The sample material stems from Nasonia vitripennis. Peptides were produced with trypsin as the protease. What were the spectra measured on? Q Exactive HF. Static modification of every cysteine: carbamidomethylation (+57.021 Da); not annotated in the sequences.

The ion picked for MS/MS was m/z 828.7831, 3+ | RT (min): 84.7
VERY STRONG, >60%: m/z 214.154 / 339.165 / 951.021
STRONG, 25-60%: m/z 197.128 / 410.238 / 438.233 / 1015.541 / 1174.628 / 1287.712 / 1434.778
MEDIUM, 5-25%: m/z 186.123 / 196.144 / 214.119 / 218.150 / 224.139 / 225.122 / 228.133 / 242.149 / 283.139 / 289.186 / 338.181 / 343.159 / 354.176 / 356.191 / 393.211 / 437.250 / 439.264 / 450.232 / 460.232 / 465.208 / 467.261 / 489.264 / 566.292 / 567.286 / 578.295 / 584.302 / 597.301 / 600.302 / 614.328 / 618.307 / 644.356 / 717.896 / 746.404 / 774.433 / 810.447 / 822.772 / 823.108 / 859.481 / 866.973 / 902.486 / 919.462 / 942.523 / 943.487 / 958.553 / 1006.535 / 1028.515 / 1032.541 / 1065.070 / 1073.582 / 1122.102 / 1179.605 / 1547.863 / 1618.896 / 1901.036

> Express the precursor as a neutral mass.
2483.327 Da, i.e. (m/z − 1.00728) × 3.

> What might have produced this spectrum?
QINVEPANALFLTDVIKEAEAAK
Est. probability: 99%
Next best: none in contention

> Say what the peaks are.
951.02	y18^2
214.15	a2
339.17	b3-NH3
1434.78	y13
1174.63	y11
1287.71	y12
1015.54	y19^2
438.23	b4-NH3
823.11	prec-NH3^3
242.15	b2
354.18	PANA internal
1006.54	y19-H2O^2
1547.86	y14
859.48	y8
1073.58	y10
283.14	PAN internal
746.40	y7
566.29	b5-H2O
225.12	b2-NH3
356.19	b3
186.12	NV-CO internal
214.12	NV internal
467.26	PANAL internal
822.77	prec-H2O^3
338.18	b3-H2O
958.55	y9
919.46	b9-H2O
1122.10	y21^2
1032.54	b10-H2O
618.31	y6
224.14	b2-H2O
343.16	NVE internal
289.19	y3
437.25	b4-H2O
717.90	y13^2
614.33	PANALF internal
866.97	y16^2
489.26	y5
1901.04	y18
1179.61	b11-H2O
218.15	y2
600.30	y6-H2O
1618.90	y15
584.30	b5
1065.07	y20^2
644.36	y12^2
228.13	IN internal
902.49	y17^2
774.43	y14^2